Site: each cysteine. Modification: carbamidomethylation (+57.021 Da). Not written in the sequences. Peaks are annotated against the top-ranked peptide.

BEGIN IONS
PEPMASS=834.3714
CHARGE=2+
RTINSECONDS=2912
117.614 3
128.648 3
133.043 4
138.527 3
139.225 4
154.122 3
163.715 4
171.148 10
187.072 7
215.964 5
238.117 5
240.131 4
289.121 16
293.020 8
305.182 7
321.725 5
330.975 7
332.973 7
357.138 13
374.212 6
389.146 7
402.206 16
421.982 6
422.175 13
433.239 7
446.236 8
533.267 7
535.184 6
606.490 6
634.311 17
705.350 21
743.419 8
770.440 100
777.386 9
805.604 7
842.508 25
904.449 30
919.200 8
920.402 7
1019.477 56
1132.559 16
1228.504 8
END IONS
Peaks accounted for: y4+ (446.24), y5+ (533.27), y6+ (634.31), y7+ (705.35), y10+ (904.45), y11+ (1019.48), y12+ (1132.56), b2+ (187.07), b5+ (535.18), b4-H2O+ (357.14), CID internal (389.15), imm. C(cam) (133.04)
Call: ADSTCIDAGAATSAAER selected as M+1, almost certain
Modified residues: only the fixed ones | Calculated monoisotopic mass: 1665.7264 Da | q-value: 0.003 | Observed mass: 1666.728 Da (M+1 peak)

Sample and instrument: Protease for the digest: trypsin. The spectra come from Q Exactive, and fragmentation was by HCD.